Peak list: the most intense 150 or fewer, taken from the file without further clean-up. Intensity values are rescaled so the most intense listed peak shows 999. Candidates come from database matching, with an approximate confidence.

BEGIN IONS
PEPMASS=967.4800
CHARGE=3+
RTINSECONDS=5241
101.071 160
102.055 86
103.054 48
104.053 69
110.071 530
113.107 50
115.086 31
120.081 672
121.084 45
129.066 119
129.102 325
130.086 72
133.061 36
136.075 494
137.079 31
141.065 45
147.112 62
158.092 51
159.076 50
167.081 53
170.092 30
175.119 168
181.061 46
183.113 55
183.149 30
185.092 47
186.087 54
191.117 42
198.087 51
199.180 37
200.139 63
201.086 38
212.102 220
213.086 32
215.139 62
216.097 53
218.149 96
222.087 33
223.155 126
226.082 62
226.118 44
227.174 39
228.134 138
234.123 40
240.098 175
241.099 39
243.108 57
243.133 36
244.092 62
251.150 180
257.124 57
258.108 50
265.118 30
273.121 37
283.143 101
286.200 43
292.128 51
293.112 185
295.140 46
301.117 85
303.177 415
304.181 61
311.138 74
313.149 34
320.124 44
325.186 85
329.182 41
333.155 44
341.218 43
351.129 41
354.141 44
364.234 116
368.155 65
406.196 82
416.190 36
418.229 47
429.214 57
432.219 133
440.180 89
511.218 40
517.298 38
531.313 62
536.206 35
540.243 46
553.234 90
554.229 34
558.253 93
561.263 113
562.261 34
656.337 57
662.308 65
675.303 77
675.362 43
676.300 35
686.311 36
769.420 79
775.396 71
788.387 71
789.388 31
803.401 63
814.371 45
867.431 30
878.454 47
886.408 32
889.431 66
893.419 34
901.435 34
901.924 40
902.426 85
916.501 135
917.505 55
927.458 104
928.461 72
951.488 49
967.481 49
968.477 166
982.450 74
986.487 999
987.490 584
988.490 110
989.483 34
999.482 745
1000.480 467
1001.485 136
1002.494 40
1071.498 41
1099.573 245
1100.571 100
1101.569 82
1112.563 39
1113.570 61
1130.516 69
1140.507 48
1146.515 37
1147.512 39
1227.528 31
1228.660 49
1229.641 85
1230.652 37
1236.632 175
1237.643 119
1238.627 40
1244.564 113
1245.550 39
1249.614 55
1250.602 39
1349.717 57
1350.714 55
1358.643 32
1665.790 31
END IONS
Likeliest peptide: [Delta:H(2)C(2)]-FNKEQQNAFYEILHLPNLNEEQR 35%
Marked peaks:
m/z 101.071: imm. Q
m/z 102.055: imm. E
m/z 110.071: imm. H
m/z 120.081: imm. F
m/z 121.084: imm. F M+1
m/z 136.075: imm. Y
m/z 137.079: imm. Y M+1
m/z 158.092: y1-NH3+
m/z 175.119: y1+
m/z 186.087: internal NA
m/z 199.180: internal IL-CO
m/z 200.139: internal NL-CO
m/z 212.102: internal PN
m/z 215.139: internal EI-CO
m/z 216.097: internal NE-CO
m/z 223.155: internal LH-CO
m/z 226.082: internal NE-H2O
m/z 227.174: internal IL
m/z 228.134: internal NL
m/z 240.098: internal EQ-H2O
m/z 241.099: internal EQ-H2O M+1
m/z 243.108: internal QN
m/z 243.133: internal EI
m/z 244.092: internal NE
m/z 251.150: internal LH
m/z 257.124: internal QQ
m/z 258.108: internal EQ
m/z 265.118: internal YE-CO
m/z 283.143: internal FY-CO
m/z 293.112: internal YE
m/z 303.177: y2+
m/z 304.181: y2+ M+1
m/z 311.138: internal FY
m/z 325.186: internal LPN
m/z 333.155: internal NAF
m/z 364.234: internal ILH
m/z 406.196: internal YEI
m/z 432.219: y3+
m/z 440.180: internal FYE
m/z 511.218: internal AFYE
m/z 561.263: y4+
m/z 562.261: y4+ M+1
m/z 675.303: y5+
m/z 788.387: y6+
m/z 789.388: y6+ M+1
m/z 902.426: y7+
m/z 951.488: b15++
m/z 967.481: precursor+++
m/z 982.450: y8-NH3+
m/z 999.482: y8+
m/z 1000.480: y8+ M+1
m/z 1001.485: y8+ M+2
m/z 1002.494: y8+ M+3
m/z 1112.563: y9+
m/z 1113.570: b18++
m/z 1249.614: y10+

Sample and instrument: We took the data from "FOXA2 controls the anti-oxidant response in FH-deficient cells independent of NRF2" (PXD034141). The sample was sourced from Mus musculus. Digestion was done with trypsin. MS/MS on Q Exactive HF, fragmentation by HCD.